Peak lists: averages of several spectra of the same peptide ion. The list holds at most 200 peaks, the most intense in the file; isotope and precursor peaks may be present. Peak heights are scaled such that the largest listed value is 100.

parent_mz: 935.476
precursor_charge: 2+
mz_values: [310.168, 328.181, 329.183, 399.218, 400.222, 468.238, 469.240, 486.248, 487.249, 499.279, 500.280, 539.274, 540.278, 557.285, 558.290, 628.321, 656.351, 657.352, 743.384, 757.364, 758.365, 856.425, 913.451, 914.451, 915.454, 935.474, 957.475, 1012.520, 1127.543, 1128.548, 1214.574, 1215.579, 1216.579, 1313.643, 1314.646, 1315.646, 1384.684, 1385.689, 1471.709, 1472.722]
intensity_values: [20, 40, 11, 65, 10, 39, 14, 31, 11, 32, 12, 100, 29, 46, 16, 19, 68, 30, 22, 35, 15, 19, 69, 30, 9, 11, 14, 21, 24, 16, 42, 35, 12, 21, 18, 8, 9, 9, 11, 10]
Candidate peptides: {"(ac)-ATLASAVSDVGVEEPSPAK": 0.99}
Modifications: acetylation on the N-terminus
Molecular formula: C80H132N20O31
Calculated mass: 1868.9367 Da
Share of listed intensity explained: 100%
Cleavages seen: 12 of 18
Peak identities: 499.279 is y5 | 628.321 is y6 +E | 757.364 is y7 +E | 856.425 is y8 +V | 913.451 is y9 +G | 1012.520 is y10 +V | 1127.543 is y11 +D | 1214.574 is y12 +S | 1313.643 is y13 +V | 1384.684 is y14 +A | 1471.709 is y15 +S | 328.181 is b3 +(ac)-ATL | 399.218 is b4 +A | 486.248 is b5 +S | 557.285 is b6 +A | 656.351 is b7 +V | 743.384 is b8 +S | 957.475 is b10 +DV | 310.168 is b3-H2O | 468.238 is b5-H2O | 539.274 is b6-H2O | 935.474 is prec(2+) | 329.183 is internal-ASAV | 400.222 is b4+i | 469.240 is b5-H2O+i | 487.249 is b5+i | 500.280 is y5+i | 540.278 is b6-H2O+i | 558.290 is b6+i | 657.352 is b7+i | 758.365 is y7+i | 914.451 is y9+i | 915.454 is y9+2i | 1128.548 is y11+i | 1215.579 is y12+i | 1216.579 is y12+2i | 1314.646 is y13+i | 1315.646 is y13+2i | 1385.689 is y14+i | 1472.722 is y15+i

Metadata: Taxon: Zea mays. For these spectra the fragmentation method was CID.